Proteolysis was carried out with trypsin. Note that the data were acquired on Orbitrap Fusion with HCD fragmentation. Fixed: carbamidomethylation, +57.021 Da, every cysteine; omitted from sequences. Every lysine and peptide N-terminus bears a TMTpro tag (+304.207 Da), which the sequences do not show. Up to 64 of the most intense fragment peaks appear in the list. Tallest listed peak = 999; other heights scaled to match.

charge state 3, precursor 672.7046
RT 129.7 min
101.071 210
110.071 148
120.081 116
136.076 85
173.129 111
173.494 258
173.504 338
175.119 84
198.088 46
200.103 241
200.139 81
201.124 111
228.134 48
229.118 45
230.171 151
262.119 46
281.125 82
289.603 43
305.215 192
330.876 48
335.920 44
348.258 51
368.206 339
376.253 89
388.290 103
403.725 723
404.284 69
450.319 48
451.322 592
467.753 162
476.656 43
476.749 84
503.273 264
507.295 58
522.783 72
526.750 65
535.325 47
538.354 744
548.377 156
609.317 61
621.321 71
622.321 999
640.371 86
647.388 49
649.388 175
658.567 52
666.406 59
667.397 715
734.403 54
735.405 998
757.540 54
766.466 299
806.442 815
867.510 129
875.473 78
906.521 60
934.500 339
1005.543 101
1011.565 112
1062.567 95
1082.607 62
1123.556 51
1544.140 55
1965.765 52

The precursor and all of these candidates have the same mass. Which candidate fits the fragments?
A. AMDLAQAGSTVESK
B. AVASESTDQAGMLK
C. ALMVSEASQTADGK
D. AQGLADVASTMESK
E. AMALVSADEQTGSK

Pick A, AMDLAQAGSTVESK. Matched b and y ion counts: 15 for A, 2 for B, 2 for C, 4 for D and 4 for E.

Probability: 99%
Fragment assignments:
101.07	Imm-Q
173.13	internal-TV-CO
200.10	internal-AQ
201.12	internal-TV
229.12	internal-DL
305.22	cleaved tag
348.26	a1
376.25	b1
451.32	y1
507.30	b2
538.35	y2
622.32	b3
649.39	y3-H2O
667.40	y3
735.41	b4
766.47	y4
806.44	b5
867.51	y5
934.50	b6
1005.54	b7
1011.57	y7
1062.57	b8
1082.61	y8